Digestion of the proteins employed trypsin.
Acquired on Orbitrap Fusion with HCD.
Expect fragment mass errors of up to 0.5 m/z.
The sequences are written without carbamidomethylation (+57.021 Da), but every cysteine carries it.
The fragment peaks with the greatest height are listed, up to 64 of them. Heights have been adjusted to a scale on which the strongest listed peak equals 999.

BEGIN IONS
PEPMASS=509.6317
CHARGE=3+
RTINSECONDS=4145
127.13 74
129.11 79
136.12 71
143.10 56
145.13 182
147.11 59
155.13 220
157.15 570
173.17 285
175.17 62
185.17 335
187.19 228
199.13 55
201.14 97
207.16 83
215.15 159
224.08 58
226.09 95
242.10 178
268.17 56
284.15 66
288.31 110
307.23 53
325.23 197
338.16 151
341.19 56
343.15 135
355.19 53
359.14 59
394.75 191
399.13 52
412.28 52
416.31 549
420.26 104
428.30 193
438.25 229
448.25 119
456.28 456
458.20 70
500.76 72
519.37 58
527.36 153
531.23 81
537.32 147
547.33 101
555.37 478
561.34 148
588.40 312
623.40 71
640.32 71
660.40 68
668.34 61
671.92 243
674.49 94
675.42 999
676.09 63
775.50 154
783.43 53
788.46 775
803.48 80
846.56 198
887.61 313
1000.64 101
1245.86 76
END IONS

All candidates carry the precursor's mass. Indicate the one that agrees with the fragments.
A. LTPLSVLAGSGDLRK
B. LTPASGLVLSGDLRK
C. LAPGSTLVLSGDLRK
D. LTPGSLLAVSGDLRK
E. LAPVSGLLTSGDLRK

Select C (LAPGSTLVLSGDLRK).

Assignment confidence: 99%
Fragment matches: 129.11 y1-H2O, 147.11 y1, 157.15 a2, 185.17 b2, 338.16 y6^2+, 394.75 y7^2+, 416.31 y3, 448.25 y13^3+, 500.76 y9^2+, 527.36 b6, 531.23 y4, 547.33 b12-H2O^2+, 588.40 y5, 623.40 y12^2+, 640.32 b7, 671.92 y13^2+, 675.42 y6, 788.46 y7, 887.61 y8, 1000.64 y9, 1245.86 y12